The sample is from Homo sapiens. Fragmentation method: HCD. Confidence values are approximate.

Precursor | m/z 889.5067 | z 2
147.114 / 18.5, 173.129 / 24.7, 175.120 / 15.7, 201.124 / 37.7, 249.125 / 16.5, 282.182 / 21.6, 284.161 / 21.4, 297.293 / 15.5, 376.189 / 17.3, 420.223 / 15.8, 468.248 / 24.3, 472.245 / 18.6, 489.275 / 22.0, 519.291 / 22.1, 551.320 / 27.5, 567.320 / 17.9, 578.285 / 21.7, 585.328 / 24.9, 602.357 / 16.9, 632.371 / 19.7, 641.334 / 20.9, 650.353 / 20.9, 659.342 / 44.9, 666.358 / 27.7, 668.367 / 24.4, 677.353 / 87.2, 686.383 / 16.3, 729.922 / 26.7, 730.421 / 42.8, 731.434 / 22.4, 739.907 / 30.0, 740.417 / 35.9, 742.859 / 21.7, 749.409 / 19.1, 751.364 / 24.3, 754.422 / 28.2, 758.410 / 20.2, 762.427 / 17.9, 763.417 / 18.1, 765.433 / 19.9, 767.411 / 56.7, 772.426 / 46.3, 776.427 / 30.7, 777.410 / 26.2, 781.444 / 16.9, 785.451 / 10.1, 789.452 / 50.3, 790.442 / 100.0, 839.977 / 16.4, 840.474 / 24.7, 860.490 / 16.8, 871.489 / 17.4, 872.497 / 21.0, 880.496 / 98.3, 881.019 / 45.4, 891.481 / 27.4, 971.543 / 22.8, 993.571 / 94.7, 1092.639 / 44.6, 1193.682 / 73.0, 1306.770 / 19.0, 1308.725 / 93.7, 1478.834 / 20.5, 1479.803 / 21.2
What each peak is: 880.496 (precursor-H2O 2+) | 993.571 (y8) | 1193.682 (y10) | 767.411 (y6) | 789.452 (y14 2+) | 1092.639 (y9) | 201.124 (b2) | 739.907 (y13 2+) | 666.358 (y5) | 551.320 (y4) | 585.328 (b6) | 840.474 (y15 2+ iso1) | 173.129 (a2) | 668.367 (b7-H2O) | 282.182 (b3-H2O) | 1478.834 (y13) | 1306.770 (y11) | 472.245 (b5) | 147.114 (y1) | 567.320 (b6-H2O) | 839.977 (y15 2+) | 686.383 (b7) | 785.451 (b8)
Leading candidate: VTVGDLTVIITDFKEK
Conf.: 99%
Alternatives: n/a
PTMs: none
Formula: C81H136N18O26
Precursor error: +6.5 ppm
Intensity explained: 40%
Bonds covered: 11 of 15
From protein: YY1-associated factor 2 (YAF2, Q8IY57)
Location: 118-133
Taxon: Homo sapiens
Residues whose order the peaks leave open: G4-D5, F13-E15